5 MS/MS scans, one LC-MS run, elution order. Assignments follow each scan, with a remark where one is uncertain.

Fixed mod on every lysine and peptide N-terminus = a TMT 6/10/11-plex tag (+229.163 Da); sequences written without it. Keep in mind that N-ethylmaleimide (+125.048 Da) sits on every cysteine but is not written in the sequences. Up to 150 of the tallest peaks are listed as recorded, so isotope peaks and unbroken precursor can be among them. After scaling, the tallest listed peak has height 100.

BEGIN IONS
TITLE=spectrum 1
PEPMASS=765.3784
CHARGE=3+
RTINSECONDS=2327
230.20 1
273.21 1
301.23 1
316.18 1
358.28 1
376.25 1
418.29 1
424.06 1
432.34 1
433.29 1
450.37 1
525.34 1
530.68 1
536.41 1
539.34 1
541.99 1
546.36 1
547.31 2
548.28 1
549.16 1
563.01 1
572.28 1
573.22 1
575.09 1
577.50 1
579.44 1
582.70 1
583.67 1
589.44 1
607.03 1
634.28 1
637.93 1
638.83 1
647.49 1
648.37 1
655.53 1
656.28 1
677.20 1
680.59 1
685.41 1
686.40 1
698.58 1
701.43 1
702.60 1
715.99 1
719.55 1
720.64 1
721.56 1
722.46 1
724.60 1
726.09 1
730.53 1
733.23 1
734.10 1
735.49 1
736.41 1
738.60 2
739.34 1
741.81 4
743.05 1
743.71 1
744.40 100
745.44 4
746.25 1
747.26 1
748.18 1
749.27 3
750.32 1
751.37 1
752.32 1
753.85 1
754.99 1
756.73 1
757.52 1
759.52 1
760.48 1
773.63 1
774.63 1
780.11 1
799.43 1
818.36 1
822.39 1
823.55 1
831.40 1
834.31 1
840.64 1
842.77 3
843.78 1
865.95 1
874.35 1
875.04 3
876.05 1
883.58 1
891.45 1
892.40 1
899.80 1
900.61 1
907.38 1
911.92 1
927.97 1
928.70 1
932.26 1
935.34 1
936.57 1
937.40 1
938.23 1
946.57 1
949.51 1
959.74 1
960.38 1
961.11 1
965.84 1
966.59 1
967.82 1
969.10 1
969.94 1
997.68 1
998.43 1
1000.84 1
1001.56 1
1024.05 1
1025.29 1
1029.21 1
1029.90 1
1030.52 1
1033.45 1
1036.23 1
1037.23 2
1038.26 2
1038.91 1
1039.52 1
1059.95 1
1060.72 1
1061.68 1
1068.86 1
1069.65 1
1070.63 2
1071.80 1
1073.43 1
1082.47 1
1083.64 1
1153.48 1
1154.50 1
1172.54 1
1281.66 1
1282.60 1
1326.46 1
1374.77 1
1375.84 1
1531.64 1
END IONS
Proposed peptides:
1. AMDSDWFAQNYM[Oxidation]GRK (prob. 60%)
2. other (prob. 40%)
Fragment matches: b_3 at 547.31; b_5 at 749.27; b_3 isotope at 548.28; b_5 isotope at 750.32

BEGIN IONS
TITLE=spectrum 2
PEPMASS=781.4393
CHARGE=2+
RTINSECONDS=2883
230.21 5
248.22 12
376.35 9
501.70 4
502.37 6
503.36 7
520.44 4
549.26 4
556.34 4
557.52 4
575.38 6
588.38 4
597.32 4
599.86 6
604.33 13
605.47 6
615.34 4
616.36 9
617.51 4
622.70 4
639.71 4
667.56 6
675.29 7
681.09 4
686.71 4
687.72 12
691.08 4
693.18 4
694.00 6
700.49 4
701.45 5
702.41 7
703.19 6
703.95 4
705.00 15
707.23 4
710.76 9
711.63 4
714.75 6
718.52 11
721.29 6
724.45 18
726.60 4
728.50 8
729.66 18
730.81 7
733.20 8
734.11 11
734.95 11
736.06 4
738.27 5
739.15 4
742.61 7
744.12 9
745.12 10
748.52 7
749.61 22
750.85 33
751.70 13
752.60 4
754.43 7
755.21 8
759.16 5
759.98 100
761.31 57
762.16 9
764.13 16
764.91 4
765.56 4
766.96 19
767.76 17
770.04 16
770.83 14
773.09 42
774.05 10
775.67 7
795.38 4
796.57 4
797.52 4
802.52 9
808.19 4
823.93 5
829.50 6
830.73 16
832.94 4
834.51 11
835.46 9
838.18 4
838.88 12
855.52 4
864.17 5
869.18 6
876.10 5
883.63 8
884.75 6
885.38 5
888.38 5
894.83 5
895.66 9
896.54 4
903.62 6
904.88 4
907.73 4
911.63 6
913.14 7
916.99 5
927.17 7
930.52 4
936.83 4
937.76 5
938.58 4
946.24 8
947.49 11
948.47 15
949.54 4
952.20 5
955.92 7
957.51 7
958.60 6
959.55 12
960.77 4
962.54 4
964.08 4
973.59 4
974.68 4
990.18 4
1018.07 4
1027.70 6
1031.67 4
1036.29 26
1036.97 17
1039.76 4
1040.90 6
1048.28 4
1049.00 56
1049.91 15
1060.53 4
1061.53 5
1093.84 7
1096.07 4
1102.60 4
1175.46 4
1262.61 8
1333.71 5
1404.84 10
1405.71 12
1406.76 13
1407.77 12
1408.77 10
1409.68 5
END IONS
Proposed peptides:
1. ASNILTECK (prob. 90%)
Modified residues: only the fixed ones
Fragment matches: y_1 at 376.35; y_2 at 604.33; y_4 at 834.51; y_5 at 947.49; y_6 at 1060.53; b_3 at 502.37; b_4 at 615.34; b_5 at 728.50; b_6 at 829.50; b_4-H2O at 597.32; y_2 isotope at 605.47

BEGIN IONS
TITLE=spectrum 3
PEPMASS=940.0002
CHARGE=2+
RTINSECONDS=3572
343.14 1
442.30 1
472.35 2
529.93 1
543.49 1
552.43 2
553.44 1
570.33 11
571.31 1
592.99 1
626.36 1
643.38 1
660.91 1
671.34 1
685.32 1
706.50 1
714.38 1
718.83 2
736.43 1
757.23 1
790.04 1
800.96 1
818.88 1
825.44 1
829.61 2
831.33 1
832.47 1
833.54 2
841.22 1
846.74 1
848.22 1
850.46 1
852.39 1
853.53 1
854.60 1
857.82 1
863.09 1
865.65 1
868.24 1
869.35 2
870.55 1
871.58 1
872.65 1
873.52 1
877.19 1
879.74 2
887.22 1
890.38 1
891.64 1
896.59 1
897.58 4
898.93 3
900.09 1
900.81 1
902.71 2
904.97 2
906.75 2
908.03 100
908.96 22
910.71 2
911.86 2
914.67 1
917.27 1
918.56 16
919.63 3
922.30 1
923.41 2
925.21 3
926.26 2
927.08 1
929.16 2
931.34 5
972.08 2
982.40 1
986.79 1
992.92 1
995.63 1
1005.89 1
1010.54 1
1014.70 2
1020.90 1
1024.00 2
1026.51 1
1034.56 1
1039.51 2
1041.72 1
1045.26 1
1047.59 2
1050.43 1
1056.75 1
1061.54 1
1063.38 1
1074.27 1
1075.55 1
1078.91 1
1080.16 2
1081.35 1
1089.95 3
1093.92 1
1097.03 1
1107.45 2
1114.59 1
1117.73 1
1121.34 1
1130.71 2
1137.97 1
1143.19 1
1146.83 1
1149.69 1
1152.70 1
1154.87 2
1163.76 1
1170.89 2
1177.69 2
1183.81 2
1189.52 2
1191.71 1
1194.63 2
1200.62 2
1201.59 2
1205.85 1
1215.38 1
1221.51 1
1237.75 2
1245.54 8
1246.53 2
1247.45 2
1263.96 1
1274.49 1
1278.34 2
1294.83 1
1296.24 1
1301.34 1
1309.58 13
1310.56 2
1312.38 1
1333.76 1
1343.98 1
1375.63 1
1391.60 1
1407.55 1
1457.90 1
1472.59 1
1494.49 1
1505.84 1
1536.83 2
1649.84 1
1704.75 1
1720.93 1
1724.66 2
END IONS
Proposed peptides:
1. LEAM[Oxidation]YEVIDQGPIR (prob. 90%)
Modified residues: oxidation on M4
Fragment matches: y_5 at 570.33; y_8 at 897.58; b_9 at 1309.58; y_5-H2O at 552.43; y_5 isotope at 571.31; b_9 isotope at 1310.56

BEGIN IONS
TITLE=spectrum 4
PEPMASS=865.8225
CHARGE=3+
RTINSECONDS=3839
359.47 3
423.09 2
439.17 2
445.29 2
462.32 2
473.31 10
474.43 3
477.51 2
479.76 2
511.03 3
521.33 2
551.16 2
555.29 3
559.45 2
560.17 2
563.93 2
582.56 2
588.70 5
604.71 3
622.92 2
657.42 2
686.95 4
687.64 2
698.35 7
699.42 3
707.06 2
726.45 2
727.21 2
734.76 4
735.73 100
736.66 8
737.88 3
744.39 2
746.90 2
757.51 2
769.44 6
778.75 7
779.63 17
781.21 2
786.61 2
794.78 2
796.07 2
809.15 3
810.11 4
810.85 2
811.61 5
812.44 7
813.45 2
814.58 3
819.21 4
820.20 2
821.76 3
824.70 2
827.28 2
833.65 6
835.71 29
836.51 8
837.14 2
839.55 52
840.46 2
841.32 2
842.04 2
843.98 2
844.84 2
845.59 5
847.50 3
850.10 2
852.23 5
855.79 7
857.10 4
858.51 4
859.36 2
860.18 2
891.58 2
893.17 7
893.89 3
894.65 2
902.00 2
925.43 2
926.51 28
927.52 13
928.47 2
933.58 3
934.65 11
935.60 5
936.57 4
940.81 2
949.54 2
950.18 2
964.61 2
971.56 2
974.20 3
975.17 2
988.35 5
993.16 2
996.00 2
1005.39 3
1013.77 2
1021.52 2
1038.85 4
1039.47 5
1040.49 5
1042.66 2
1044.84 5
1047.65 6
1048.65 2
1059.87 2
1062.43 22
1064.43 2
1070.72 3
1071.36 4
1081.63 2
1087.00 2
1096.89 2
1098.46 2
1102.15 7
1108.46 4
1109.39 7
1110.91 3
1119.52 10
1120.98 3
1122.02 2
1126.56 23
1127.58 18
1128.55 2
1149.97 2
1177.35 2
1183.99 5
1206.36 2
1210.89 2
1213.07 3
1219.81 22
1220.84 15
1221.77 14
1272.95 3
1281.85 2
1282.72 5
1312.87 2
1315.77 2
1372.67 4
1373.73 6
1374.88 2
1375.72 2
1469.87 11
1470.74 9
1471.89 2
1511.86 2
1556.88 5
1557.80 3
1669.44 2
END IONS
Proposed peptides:
1. ENPQLDISPPCLGGSKK (prob. 99%)
Modified residues: only the fixed ones
Fragment matches: y_5 at 934.65; y_6 at 1047.65; y_8++ at 686.95; y_9 at 1469.87; y_9++ at 735.73; y_10 at 1556.88; y_11++ at 835.71; y_12++ at 893.17; y_15++ at 1062.43; y_16++ at 1119.52; b_2 at 473.31; b_4 at 698.35; b_5 at 811.61; b_6 at 926.51; b_8 at 1126.56; b_2 isotope at 474.43; b_4 isotope at 699.42; b_6 isotope at 927.52; y_5 isotope at 935.60; y_6 isotope at 1048.65; b_8 isotope at 1127.58; y_9 isotope at 1470.74; y_10 isotope at 1557.80

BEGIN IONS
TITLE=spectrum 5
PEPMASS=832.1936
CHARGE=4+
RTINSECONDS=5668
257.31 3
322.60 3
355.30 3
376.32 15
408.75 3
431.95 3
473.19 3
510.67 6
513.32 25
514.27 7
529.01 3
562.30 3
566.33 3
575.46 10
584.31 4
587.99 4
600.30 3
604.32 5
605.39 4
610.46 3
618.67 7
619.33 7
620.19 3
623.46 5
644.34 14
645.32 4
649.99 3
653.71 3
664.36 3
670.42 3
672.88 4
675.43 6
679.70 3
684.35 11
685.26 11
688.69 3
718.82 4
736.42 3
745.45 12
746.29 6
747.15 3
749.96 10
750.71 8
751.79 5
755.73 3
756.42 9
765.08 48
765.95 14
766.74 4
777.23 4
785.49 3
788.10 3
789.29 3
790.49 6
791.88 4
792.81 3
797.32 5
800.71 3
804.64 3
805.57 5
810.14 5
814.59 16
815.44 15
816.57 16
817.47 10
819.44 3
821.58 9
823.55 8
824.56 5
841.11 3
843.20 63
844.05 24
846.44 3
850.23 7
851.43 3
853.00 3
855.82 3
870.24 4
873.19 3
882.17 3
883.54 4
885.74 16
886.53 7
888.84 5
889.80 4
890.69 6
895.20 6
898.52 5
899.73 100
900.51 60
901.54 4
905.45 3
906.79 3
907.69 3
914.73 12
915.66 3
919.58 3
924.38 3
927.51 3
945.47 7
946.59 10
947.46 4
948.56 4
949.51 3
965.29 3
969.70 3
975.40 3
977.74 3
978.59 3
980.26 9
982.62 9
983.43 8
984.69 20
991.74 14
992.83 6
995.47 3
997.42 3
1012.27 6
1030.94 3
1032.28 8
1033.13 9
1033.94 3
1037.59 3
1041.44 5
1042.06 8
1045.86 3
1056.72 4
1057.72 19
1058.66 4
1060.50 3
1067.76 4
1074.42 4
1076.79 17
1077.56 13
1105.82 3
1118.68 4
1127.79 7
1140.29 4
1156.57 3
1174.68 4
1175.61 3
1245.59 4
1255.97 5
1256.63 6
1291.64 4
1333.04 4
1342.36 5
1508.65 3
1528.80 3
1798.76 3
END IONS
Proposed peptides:
1. FKQWTSMMEGLPSVATQEATMHK (prob. 99%)
Modified residues: only the fixed ones
Fragment matches: y_1 at 376.32; y_2 at 513.32; y_3 at 644.34; y_4 at 745.45; y_5 at 816.57; y_6 at 945.47; y_8 at 1174.68; y_9 at 1245.59; y_12 at 1528.80; y_12++ at 765.08; y_13++ at 821.58; y_15++ at 914.73; y_16++ at 980.26; b_5++ at 575.46; b_7++ at 684.35; b_8++ at 749.96; b_9++ at 814.59; b_10++ at 843.20; b_11++ at 899.73; b_13++ at 991.74; b_15++ at 1076.79; y_6-H2O at 927.51; y_8-H2O at 1156.57; b_13-H2O++ at 982.62; y_2 isotope at 514.27; y_3 isotope at 645.32; y_4 isotope at 746.29; y_5 isotope at 817.47; y_8 isotope at 1175.61

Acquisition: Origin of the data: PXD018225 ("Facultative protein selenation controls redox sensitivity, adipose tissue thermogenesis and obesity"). The sample is from Mus musculus. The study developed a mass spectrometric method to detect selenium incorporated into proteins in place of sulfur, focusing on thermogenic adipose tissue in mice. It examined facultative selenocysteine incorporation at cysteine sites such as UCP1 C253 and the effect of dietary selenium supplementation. Digestion: trypsin. Peptides were fragmented with CID and the spectra were recorded on LTQ Orbitrap Velos. Fragments were measured at unit resolution, so match them within 0.5 m/z.